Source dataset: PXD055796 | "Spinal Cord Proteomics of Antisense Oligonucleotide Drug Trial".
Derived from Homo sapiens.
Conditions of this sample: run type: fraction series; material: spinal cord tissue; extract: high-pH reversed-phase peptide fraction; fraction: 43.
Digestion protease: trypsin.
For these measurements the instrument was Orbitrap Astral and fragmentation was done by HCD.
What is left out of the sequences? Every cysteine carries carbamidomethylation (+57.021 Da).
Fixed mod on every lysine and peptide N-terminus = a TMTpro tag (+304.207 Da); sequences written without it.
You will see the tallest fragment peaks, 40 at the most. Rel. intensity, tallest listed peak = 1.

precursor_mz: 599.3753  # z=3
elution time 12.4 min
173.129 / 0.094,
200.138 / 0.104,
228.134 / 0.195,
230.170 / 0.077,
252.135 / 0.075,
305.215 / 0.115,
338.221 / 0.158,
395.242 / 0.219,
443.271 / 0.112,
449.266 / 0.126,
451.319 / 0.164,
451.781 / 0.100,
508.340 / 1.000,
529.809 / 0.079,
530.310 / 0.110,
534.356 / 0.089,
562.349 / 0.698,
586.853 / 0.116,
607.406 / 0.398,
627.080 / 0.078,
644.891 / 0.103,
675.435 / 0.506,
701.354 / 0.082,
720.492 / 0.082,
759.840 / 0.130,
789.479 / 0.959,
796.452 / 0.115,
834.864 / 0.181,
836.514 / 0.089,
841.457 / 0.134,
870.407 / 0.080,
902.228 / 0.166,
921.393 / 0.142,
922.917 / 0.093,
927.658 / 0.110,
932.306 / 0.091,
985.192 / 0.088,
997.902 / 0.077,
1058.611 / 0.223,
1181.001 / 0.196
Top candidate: GSIINISSIVGK, 0.99
Mass error: -1.3 ppm; Intensity explained: 60%; Cleavages seen: 8 of 11; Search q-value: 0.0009; Measured neutral mass: 1795.104 Da
Fragment assignments:
173.129 / 0.094 "unknown",
200.138 / 0.104 "IN-28 internal",
228.134 / 0.195 "IN internal",
230.170 / 0.077 "unknown",
252.135 / 0.075 "unknown",
305.215 / 0.115 "tag ion",
338.221 / 0.158 "unknown",
395.242 / 0.219 "unknown",
443.271 / 0.112 "unknown",
449.266 / 0.126 "b(2)",
451.319 / 0.164 "y(1)",
451.781 / 0.100 "unknown",
508.340 / 1.000 "y(2)",
529.809 / 0.079 "unknown",
530.310 / 0.110 "unknown",
534.356 / 0.089 "a(3)",
562.349 / 0.698 "b(3)",
586.853 / 0.116 "unknown",
607.406 / 0.398 "y(3)",
627.080 / 0.078 "unknown",
644.891 / 0.103 "unknown",
675.435 / 0.506 "b(4)",
701.354 / 0.082 "unknown",
720.492 / 0.082 "y(4)",
759.840 / 0.130 "unknown",
789.479 / 0.959 "b(5)",
796.452 / 0.115 "unknown",
834.864 / 0.181 "unknown",
836.514 / 0.089 "unknown",
841.457 / 0.134 "unknown",
870.407 / 0.080 "unknown",
902.228 / 0.166 "unknown",
921.393 / 0.142 "unknown",
922.917 / 0.093 "unknown",
927.658 / 0.110 "unknown",
932.306 / 0.091 "unknown",
985.192 / 0.088 "unknown",
997.902 / 0.077 "unknown",
1058.611 / 0.223 "b(8)-18",
1181.001 / 0.196 "unknown"